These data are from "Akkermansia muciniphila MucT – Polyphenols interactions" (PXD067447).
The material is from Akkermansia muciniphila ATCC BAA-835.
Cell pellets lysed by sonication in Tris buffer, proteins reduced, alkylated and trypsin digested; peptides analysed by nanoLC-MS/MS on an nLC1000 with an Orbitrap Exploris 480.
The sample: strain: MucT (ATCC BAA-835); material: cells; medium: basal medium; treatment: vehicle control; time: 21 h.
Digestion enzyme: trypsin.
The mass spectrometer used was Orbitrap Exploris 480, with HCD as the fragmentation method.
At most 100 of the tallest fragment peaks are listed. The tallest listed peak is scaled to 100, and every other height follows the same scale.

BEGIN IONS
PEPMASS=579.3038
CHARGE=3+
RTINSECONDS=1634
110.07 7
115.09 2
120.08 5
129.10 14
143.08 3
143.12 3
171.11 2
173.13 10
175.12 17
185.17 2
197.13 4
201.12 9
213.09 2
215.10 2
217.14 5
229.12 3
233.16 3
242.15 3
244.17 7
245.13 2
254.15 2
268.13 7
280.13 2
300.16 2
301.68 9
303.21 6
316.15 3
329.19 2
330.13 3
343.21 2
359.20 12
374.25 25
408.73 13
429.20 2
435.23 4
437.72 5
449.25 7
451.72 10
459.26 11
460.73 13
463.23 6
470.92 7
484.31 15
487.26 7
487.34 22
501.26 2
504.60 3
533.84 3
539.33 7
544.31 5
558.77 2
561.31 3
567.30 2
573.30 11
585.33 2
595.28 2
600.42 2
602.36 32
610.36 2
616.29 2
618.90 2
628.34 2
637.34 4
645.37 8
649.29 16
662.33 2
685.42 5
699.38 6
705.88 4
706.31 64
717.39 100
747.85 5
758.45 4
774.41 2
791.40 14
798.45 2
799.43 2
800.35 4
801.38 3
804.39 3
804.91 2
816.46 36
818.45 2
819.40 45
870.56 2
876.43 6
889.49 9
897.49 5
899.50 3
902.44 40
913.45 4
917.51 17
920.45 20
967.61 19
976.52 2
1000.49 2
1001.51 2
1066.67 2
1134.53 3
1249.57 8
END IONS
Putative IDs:
  (pyro)-QLTHDAGLTVDDIAKR [99%]
PTMs: cyclisation to pyroglutamate on the N-terminus
Calculated mass: 1734.8901 Da
Error: -0.3 ppm
Bond coverage: 13 of 15
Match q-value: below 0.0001
Source protein: Glycine dehydrogenase (decarboxylating) (gcvP, B2UNH4)
Protein positions: 804-819
Species: Akkermansia muciniphila
Explained peaks:
y1	175.12
y2	303.21
y3	374.25
y4	487.34
y4++	244.17
y5	602.36
y5++	301.68
y6	717.39
y6++	359.20
y7	816.46
y7++	408.73
y8	917.51
y8++	459.26
y10++	544.31
y12++	637.34
y13+++	470.92
y14+++	504.60
b4	463.23
b6	649.29
b7	706.31
b8	819.40
b9	920.45
b9++	460.73
b12	1249.57
y5-NH3	585.33
y6-H2O	699.38
y7-H2O	798.45
y7-NH3	799.43
y8-H2O	899.50
y12-H2O++	628.34
b8-H2O	801.38
b9-H2O	902.44
b9-H2O++	451.72
b10-H2O	1001.51
b10-H2O++	501.26
b11-H2O++	558.77
a2	197.13
a4	435.23
a8	791.40
p-H2O+++	573.30
internal GL-CO	143.12
internal GL	171.11
internal TV-CO	173.13
internal TV	201.12
internal VD	215.10
internal DI	229.12
internal AGL	242.15
internal DIA	300.16
internal TVD	316.15
internal VDD	330.13
imm(H)	110.07